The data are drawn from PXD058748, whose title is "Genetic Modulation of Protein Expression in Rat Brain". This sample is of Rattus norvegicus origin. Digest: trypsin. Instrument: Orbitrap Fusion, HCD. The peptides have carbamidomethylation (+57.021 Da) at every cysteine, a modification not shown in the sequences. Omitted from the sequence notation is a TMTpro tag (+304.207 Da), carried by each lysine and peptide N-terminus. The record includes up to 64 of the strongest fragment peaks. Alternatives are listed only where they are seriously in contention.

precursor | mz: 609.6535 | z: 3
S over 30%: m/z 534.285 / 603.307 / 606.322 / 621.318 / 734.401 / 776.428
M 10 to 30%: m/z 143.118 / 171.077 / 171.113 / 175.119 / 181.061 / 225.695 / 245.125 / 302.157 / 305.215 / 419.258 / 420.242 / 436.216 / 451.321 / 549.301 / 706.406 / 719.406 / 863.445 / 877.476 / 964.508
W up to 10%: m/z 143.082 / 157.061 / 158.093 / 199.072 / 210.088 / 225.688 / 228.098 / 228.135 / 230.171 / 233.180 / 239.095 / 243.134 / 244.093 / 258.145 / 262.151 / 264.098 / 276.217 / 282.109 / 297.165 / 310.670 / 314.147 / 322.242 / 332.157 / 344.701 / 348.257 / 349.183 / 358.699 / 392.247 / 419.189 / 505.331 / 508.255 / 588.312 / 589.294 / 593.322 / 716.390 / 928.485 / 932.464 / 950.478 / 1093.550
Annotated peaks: 143.118 [internal GL-28]; 158.093 [y1-17]; 171.113 [internal GL]; 175.119 [y1]; 228.135 [internal GLG]; 243.134 [internal LE]; 245.125 [y2-17]; 258.145 [internal GLS]; 262.151 [y2]; 305.215 [whole tag]; 332.157 [y3-17]; 349.183 [y3]; 419.189 [y4-17]; 419.258 [b1]; 436.216 [y4]; 534.285 [b2]; 549.301 [y5]; 588.312 [y6-18]; 589.294 [y6-17]; 593.322 [a3]; 603.307 [b3-18]; 606.322 [y6]; 621.318 [b3]; 706.406 [a4]; 716.390 [b4-18]; 719.406 [y7]; 734.401 [b4]; 776.428 [y8]; 863.445 [b5]; 877.476 [y9]; 932.464 [b6-18]; 950.478 [b6]; 964.508 [y10]; 1093.550 [y11]
Best match: NDSLESTGLGLSSSR
Match confidence: firm
Modifications: only the fixed ones; Elemental formula: C68[13C]7H128N20[15N]2O30; Calculated monoisotopic mass: 1825.9342 Da; Error: +2.4 ppm; Intensity explained: 78%; Backbone bonds with an ion: 14 of 14; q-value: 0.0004; Residues whose order the peaks leave open: none